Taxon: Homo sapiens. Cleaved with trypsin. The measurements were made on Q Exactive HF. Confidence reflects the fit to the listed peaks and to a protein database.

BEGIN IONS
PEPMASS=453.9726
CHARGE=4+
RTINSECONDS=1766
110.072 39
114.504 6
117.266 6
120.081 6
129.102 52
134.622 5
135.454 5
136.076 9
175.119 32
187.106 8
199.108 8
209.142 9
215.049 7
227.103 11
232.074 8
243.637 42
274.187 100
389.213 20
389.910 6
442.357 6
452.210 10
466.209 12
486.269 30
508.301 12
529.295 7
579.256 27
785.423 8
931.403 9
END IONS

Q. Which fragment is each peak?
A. 175.12: y1+ +R, 274.19: y2+ +V, 389.21: y3+ +D, 486.27: y4+ +P, 243.64: y4++, 785.42: y7+ +EVA, 232.07: b2+ +AC[Carbamidomethyl], 931.40: b8+, 466.21: b8++, 579.26: b10++ +PE, 199.11: int PE-CO, 227.10: int PE, 110.07: Imm-H, 136.08: Imm-Y

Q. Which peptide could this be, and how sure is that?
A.
- AC[Carbamidomethyl]KEAAYHPEVAPDVR, near certain

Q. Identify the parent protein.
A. Talin-1 (TLN1, Q9Y490), residues 2218 to 2233.

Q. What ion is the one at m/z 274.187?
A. The ion y2+ accounts for m/z 274.187: the last 2 residues (VR), charge 1+.